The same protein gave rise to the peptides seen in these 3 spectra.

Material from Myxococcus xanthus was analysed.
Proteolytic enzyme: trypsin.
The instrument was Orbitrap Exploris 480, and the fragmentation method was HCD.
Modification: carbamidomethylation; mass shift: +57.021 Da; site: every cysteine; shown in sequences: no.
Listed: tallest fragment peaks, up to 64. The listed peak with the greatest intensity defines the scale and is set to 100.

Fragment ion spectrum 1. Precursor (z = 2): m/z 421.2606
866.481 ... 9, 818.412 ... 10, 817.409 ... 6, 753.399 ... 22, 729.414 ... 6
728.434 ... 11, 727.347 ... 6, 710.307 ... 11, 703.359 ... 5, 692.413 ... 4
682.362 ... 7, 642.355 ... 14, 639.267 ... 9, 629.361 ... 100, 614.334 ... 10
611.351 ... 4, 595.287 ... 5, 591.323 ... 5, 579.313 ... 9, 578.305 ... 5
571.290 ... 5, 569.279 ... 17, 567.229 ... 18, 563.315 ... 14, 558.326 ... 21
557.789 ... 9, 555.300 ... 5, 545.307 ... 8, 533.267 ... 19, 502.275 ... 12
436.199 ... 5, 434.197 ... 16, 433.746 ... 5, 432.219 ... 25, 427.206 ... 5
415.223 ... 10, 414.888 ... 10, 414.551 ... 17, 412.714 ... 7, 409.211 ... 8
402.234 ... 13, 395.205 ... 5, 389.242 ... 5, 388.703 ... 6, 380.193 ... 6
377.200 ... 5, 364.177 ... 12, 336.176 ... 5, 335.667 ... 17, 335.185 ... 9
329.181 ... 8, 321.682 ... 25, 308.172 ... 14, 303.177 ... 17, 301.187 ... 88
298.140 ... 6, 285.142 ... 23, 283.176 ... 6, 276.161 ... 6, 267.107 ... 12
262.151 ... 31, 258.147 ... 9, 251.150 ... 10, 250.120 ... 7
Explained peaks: 301.187 [y3 +PGK] | 402.234 [y4 +T] | 558.326 [y6 +GV] | 629.361 [y7 +A] | 728.434 [y8 +V] | 283.176 [y3-H2O] | 611.351 [y7-H2O] | 329.181 [AGVT internal]
Ranking:
1) LVAGVTPGK - 0.99
Another precursor seems to contribute: KEHIAIHEAGR, charge 3, m/z 420.90; its peaks: 258.147 [b2] | 303.177 [y3] | 395.205 [b3] | 432.219 [y4] | 569.279 [y5] | 682.362 [y6] | 692.413 [b6] | 753.399 [y7] | 866.481 [y8]

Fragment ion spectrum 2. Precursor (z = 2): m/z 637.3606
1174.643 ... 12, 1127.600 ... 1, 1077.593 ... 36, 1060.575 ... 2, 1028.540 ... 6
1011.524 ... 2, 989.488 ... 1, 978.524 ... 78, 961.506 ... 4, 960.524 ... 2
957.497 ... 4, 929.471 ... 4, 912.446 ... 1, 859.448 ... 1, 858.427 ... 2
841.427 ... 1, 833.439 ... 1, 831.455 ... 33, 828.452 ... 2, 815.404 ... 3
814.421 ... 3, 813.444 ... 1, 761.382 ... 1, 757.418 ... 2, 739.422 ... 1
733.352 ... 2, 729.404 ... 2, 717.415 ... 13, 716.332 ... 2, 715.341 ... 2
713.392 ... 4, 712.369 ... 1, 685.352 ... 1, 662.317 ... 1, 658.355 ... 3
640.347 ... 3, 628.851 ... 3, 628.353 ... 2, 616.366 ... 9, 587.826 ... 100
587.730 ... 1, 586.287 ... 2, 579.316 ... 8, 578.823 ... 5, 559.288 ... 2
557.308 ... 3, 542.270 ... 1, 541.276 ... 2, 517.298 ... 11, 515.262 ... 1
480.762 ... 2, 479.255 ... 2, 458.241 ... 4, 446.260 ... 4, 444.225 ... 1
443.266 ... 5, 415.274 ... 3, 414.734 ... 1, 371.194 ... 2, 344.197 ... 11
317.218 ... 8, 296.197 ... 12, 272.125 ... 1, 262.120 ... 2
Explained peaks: 317.218 [y3 +AVK] | 446.260 [y4 +E] | 517.298 [y5 +A] | 616.366 [y6 +V] | 717.415 [y7 +T] | 831.455 [y8 +N] | 978.524 [y9 +F] | 1077.593 [y10 +V] | 1174.643 [y11 +P] | 587.826 [y11²⁺] | 296.197 [b3 +VPV] | 443.266 [b4 +F] | 557.308 [b5 +N] | 658.355 [b6 +T] | 757.418 [b7 +V] | 957.497 [b9 +AE] | 1028.540 [b10 +A] | 1127.600 [b11 +V] | 813.444 [y8-H2O] | 961.506 [y9-NH3] | 480.762 [y9-H2O²⁺] | 1060.575 [y10-NH3] | 578.823 [y11-H2O²⁺] | 579.316 [y11-NH3²⁺] | 640.347 [b6-H2O] | 628.353 [prec-H2O²⁺] | 628.851 [prec-NH3²⁺] | 262.120 [FN internal] | 272.125 [AEA internal] | 344.197 [PVF internal] | 371.194 [VAEA internal] | 458.241 [PVFN internal] | 559.288 [PVFNT internal]
Ranking:
1) VPVFNTVAEAVK - 0.99

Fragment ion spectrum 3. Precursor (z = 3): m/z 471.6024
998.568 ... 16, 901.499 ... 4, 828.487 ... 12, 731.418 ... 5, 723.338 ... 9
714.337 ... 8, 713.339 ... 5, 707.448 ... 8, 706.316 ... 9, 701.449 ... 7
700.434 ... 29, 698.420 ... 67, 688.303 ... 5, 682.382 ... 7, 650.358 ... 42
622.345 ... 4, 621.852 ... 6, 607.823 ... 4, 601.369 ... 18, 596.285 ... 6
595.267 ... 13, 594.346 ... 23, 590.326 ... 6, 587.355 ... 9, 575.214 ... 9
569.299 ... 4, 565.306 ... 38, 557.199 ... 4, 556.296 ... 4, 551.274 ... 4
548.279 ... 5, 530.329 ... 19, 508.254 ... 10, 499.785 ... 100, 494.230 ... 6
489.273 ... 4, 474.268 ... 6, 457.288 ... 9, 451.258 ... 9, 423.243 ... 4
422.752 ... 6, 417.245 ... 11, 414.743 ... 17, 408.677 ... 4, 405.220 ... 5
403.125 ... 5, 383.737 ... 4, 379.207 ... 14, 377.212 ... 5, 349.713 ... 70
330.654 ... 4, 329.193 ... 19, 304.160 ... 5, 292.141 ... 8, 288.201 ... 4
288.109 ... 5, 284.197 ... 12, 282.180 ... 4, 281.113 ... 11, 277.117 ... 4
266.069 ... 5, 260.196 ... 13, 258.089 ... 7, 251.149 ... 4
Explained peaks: 329.193 [y3 +PGR] | 457.288 [y4 +K] | 594.346 [y5 +H] | 422.752 [y7²⁺ +HI] | 451.258 [y8²⁺ +G] | 998.568 [y9 +P] | 499.785 [y9²⁺] | 565.306 [y10²⁺ +M] | 621.852 [y11²⁺ +I] | 650.358 [y12²⁺ +G] | 284.197 [b3 +IGI] | 292.141 [PGH internal]
Ranking:
1) IGIMPGHIHKPGR - 0.99
Another precursor seems to contribute: LEPALLER, charge 2, m/z 470.78; its peaks: 304.160 [y2] | 417.245 [y3] | 530.329 [y4] | 601.369 [y5] | 698.420 [y6]

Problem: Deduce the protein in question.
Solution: Succinate--CoA ligase [ADP-forming] subunit alpha (sucD, A0AAE6G0G7).

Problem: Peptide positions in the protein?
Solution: LVAGVTPGK (35-43), VPVFNTVAEAVK (52-63), IGIMPGHIHKPGR (138-150).

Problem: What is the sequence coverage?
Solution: 34 out of 299 residues (11%).